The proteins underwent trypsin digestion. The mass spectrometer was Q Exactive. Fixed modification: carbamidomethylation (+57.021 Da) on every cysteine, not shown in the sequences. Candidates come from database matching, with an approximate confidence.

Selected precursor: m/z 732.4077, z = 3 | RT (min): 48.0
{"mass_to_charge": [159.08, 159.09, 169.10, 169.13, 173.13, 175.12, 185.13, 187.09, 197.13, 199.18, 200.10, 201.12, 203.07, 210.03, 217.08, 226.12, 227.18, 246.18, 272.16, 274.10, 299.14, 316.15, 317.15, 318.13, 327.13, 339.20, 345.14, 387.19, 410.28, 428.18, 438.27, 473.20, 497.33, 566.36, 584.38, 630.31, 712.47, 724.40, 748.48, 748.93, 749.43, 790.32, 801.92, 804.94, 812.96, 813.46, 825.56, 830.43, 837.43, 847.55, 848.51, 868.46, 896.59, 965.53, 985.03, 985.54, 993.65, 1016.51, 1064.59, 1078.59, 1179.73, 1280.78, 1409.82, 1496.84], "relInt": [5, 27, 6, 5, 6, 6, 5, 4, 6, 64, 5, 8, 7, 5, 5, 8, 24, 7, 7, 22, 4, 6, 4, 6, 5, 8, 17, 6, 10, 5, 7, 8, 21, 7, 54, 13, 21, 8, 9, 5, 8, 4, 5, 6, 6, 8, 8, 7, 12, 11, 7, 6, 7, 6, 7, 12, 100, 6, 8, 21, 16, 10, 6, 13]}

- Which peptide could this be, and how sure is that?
  LLSDAAQSETWPAIKPQLVK 99%

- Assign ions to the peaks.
    159.09 imm. W
  169.10 internal PA
  173.13 internal LS-CO
  185.13 internal AI
  199.18 a(2)
  200.10 internal AQ
  201.12 internal LS
  203.07 internal SD
  217.08 internal SE
  226.12 internal PQ
  227.18 b(2)
  246.18 y(2)
  274.10 internal SDA
  316.15 internal LSD
  318.13 internal SET
  327.13 internal QSE-H2O
  339.20 internal PQL
  345.14 internal QSE
  387.19 internal LSDA
  438.27 internal PQLV
  497.33 y(9)²⁺
  584.38 y(5)
  712.47 y(6)
  748.93 y(13)²⁺
  749.43 y(13)²⁺ isotope
  812.96 y(14)²⁺
  813.46 y(14)²⁺ isotope
  825.56 y(7)
  896.59 y(8)
  985.03 y(18)²⁺
  985.54 y(18)²⁺ isotope
  993.65 y(9)
  1179.73 y(10)
  1280.78 y(11)
  1409.82 y(12)
  1496.84 y(13)

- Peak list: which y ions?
  y2, y5, y6, y7, y8, y9, y10, y11, y12, y13, y14 and y18.

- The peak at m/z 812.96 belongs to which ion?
  The peak at m/z 812.96 comes from y(14)²⁺, that is, the last 14 residues (QSETWPAIKPQLVK), charge 2+.

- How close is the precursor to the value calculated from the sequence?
  +0.7 ppm, based on a calculated m/z of 732.4072.